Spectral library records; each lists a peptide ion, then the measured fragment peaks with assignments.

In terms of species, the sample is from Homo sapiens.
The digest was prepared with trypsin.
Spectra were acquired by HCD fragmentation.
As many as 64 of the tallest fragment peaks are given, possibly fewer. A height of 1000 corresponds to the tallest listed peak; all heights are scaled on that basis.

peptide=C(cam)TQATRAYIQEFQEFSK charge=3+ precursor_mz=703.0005
101.070 [604] "imm. Q"
102.054 [162] "imm. E"
110.070 [126]
116.016 [136]
120.080 [827] "imm. F"
125.070 [156]
129.101 [346] "y1-H2O"
130.085 [222] "y1-NH3"
133.042 [767] "a1"
136.075 [600] "imm. Y"
143.080 [215]
147.112 [460] "y1"
161.036 [100]
171.075 [450]
172.042 [101]
189.068 [443]
216.079 [142]
217.062 [152]
230.112 [129] "internal-TQ"
233.094 [175]
234.089 [1000] "a2"
234.143 [568] "y2"
244.072 [165] "b2-H2O"
258.106 [307] "internal-QE"
261.088 [183]
262.084 [532] "b2"
372.132 [241] "b3-H2O"
381.210 [406] "y3"
390.140 [192] "b3"
405.171 [245]
492.242 [128] "y4-H2O"
510.253 [305] "y4"
621.285 [142] "y5-NH3"
638.311 [246] "y5"
717.409 [224]
785.380 [564] "y6"
789.357 [411] "b7"
804.425 [158]
830.497 [102]
859.430 [120] "y14^2"
887.511 [310]
896.406 [122] "y7-H2O"
914.420 [708] "y7"
923.457 [112] "y15^2"
923.955 [203] "y15^2 isotope"
924.429 [186] "a8"
932.501 [105]
933.503 [109]
935.410 [144]
952.421 [544] "b8"
1015.579 [112]
1025.455 [344] "y8-NH3"
1026.443 [190]
1037.501 [173]
1042.477 [594] "y8"
1044.526 [110]
1048.497 [112]
1061.546 [145]
1065.507 [384] "b9"
1144.621 [193]
1155.539 [226]
1208.607 [112]
1322.633 [112]
1337.656 [124]
Assignment confidence: confident

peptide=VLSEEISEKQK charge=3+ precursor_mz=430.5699
102.056 [133] "imm. E"
126.056 [101]
129.103 [867] "y1-H2O"
130.087 [220] "y1-NH3"
147.113 [384] "y1"
154.050 [111]
169.134 [74]
171.077 [118]
173.129 [111]
175.119 [71]
181.134 [129]
185.093 [96]
185.165 [736] "a2"
189.087 [570]
197.129 [101]
198.124 [150]
199.071 [108]
199.109 [220]
201.125 [115]
208.954 [87]
213.088 [157]
213.160 [151] "b2"
215.140 [107]
217.082 [682]
224.176 [83]
227.103 [302]
240.134 [275]
245.114 [71]
254.660 [96]
257.162 [141] "y2-H2O"
258.145 [291] "y2-NH3"
259.093 [71]
262.000 [95]
263.173 [109]
275.172 [138] "y2"
276.156 [76]
311.208 [244]
312.155 [124]
339.204 [215]
340.184 [119]
345.179 [83] "internal-SEK"
346.125 [281] "internal-SEE"
355.197 [81]
357.214 [437]
364.118 [72]
373.209 [1000]
403.267 [171] "y3"
422.232 [104] "y7-H2O^2"
441.200 [71]
454.267 [338]
459.211 [66] "internal-LSEE"
473.237 [100] "internal-SEKQ"
488.233 [146]
532.309 [87] "y4"
539.275 [88] "y9^2"
553.337 [93]
602.324 [80]
619.342 [506] "y5"
635.266 [117]
672.320 [362]
732.429 [246] "y6"
736.320 [274]
843.457 [67] "y7-H2O"
861.469 [241] "y7"
Assignment confidence: confident

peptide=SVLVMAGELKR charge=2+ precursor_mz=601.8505
101.071 [80] "internal-AG-CO"
102.055 [37] "imm. E"
110.072 [169]
112.087 [34] "imm. R-NH3"
114.092 [25]
115.086 [38]
120.081 [235]
129.066 [31] "internal-AG"
129.102 [656]
130.086 [109]
133.043 [26]
136.076 [310]
143.118 [36]
147.113 [146]
155.117 [33]
158.093 [84] "y1-NH3"
159.093 [26]
159.113 [591] "a2"
167.020 [138]
171.113 [29]
173.129 [71]
175.120 [530] "y1"
178.053 [146]
183.113 [40]
185.165 [265] "internal-VL-CO"
187.108 [661] "b2"
197.129 [35]
199.180 [74]
201.124 [129]
210.026 [280]
213.160 [166] "internal-VL"
215.139 [30]
227.175 [40]
228.135 [25]
233.164 [57]
242.186 [30] "internal-LK"
249.159 [40]
250.119 [31]
255.171 [94]
257.099 [77]
271.177 [30]
282.181 [32] "b3-H2O"
286.187 [30] "y2-NH3"
288.204 [66]
300.192 [579] "b3"
303.214 [33] "y2"
341.147 [28]
344.201 [25] "internal-LVM"
357.250 [30]
399.264 [76] "b4"
402.725 [119] "y7^2"
416.298 [99] "y3"
452.261 [30] "y8^2"
585.335 [93] "y5-NH3"
595.831 [30]
596.345 [28]
673.402 [479] "y6"
697.388 [100]
720.413 [30]
787.416 [54]
804.440 [1000] "y7"
833.299 [24]
903.511 [392] "y8"
1016.594 [248] "y9"
Assignment confidence: confident

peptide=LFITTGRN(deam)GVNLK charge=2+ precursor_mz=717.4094
110.071 [25]
120.081 [517] "imm. F"
129.102 [302] "y1-H2O"
130.087 [226] "y1-NH3"
136.076 [95]
147.113 [284] "y1"
160.043 [22]
173.129 [22]
175.119 [95]
178.053 [62]
183.113 [42]
187.144 [24] "internal-IT-CO"
200.140 [71] "internal-NL-CO"
201.124 [47]
210.026 [113]
215.139 [54] "internal-IT"
228.135 [25] "internal-NL"
233.165 [1000] "a2"
260.197 [109] "y2"
261.160 [792] "b2"
298.140 [38]
316.151 [50]
357.213 [22] "y3-NH3"
362.208 [40] "internal-FIT"
374.243 [109] "b3"
446.259 [45]
530.331 [57] "y5"
530.790 [84] "b10^2"
587.333 [96] "y11^2"
620.656 [24]
660.866 [46] "y12^2"
662.340 [51]
664.808 [58]
682.809 [22]
700.346 [57]
719.381 [22]
730.386 [48]
801.381 [111]
858.481 [114] "y8"
876.446 [24]
886.474 [49] "b8-H2O"
904.489 [62] "b8"
914.468 [128]
932.486 [96]
959.530 [178] "y9"
961.518 [51] "b9"
999.552 [50]
1016.550 [24]
1025.536 [22]
1027.545 [46]
1032.575 [78]
1042.570 [23] "b10-H2O"
1043.555 [154] "b10-NH3"
1045.568 [78]
1060.576 [529] "b10"
1130.615 [22]
1146.627 [62]
1156.626 [86] "b11-H2O"
1173.662 [295] "y11"
1174.643 [397]
1176.624 [52]
1259.714 [87]
1305.726 [23]
1320.721 [23] "y12"
Assignment confidence: confident

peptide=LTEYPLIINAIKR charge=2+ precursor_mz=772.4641
102.056 [59] "imm. E"
125.107 [16]
129.102 [14]
136.076 [82] "imm. Y"
142.123 [43]
152.107 [22]
169.134 [18]
175.119 [116] "y1"
183.149 [105] "internal-PL-CO"
187.144 [106] "a2"
197.129 [452] "b2-H2O"
199.181 [20] "internal-LI-CO"
203.103 [17] "internal-TE-CO"
211.144 [161] "internal-PL"
213.087 [41] "internal-TE-H2O"
215.139 [145] "b2"
227.175 [12] "internal-LI"
231.098 [92] "internal-TE"
233.129 [17] "internal-YP-CO"
247.108 [68]
261.123 [22] "internal-YP"
265.118 [82] "internal-EY-CO"
286.189 [16] "y2-NH3"
293.113 [37] "internal-EY"
298.176 [27]
299.172 [34] "internal-INA"
303.214 [24] "y2"
318.148 [17]
324.228 [84] "internal-PLI"
326.171 [431] "b3-H2O"
344.182 [114] "b3"
372.156 [18]
374.207 [24] "internal-YPL"
376.151 [14] "internal-TEY-H2O"
394.162 [57] "internal-TEY"
409.317 [15]
412.254 [26] "internal-IINA"
414.277 [31] "y7^2"
416.298 [21] "y3"
437.313 [25] "internal-PLII"
441.233 [16]
461.240 [13]
470.820 [19] "y8^2"
479.250 [37] "a4"
487.339 [33] "y4"
489.236 [16] "b4-H2O"
507.246 [13] "b4"
519.346 [150] "y9^2"
584.355 [27] "y5-NH3"
600.877 [38] "y10^2"
601.378 [153] "y5"
605.372 [14]
622.394 [44] "internal-PLIINA"
697.437 [27] "y6-NH3"
714.463 [290] "y6"
735.477 [19]
810.522 [18] "y7-NH3"
827.547 [236] "y7"
940.632 [149] "y8"
1020.657 [69] "y9-NH3"
1037.684 [1000] "y9"
1200.748 [98] "y10"
1226.596 [13]
1329.789 [69] "y11"
Assignment confidence: confident